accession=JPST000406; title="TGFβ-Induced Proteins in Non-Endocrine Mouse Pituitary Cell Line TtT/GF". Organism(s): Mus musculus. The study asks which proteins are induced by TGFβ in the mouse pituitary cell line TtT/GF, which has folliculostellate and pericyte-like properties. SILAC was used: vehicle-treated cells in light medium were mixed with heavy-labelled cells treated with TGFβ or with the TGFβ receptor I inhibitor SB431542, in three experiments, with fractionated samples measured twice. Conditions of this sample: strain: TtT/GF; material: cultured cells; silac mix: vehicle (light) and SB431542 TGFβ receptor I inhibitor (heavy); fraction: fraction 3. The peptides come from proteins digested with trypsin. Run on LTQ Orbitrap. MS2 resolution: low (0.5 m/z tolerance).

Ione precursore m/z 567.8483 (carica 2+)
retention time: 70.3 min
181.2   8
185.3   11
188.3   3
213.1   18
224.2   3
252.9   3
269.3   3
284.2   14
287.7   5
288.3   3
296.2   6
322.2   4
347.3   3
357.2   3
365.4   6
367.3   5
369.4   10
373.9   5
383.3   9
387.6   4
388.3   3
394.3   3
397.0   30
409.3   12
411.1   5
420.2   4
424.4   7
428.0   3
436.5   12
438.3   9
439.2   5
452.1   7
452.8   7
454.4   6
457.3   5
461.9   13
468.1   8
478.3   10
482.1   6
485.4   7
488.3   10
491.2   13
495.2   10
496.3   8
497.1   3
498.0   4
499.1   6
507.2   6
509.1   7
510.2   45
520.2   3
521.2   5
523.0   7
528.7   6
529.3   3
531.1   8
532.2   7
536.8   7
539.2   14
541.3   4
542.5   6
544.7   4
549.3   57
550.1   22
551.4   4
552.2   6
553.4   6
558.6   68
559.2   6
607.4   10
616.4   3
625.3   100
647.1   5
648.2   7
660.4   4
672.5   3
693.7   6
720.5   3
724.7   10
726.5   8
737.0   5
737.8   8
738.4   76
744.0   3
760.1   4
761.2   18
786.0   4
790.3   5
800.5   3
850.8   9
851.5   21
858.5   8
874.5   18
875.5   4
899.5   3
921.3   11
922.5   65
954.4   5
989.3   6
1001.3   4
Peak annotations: 181.2 -> y_1 +R[+6.0201]; 296.2 -> y_2 +D; 409.3 -> y_3 +L; 510.2 -> y_4 +T; 625.3 -> y_5 +D; 738.4 -> y_6 +L; 851.5 -> y_7 +L; 922.5 -> y_8 +A; 461.9 -> y_8++; 213.1 -> b_2 +LV; 284.2 -> b_3 +A; 397.0 -> b_4 +L; 726.5 -> b_7 +LDT; 954.4 -> b_9 +LD; 607.4 -> b_6-H2O; 185.3 -> a_2; 558.6 -> prec-H2O++
Interpretation: LVALLDTLDR[+6.0201] [99%]
Mods: a heavy SILAC label on R10; Monoisotopic mass: 1133.6752 Da; Precursor error: +6.1 ppm; From protein: Serine/threonine-protein phosphatase 2A activator (Ptpa, P58389); Position in protein: 77-86; Neutral mass: 1133.682 Da; Order taken from the database: L1-V2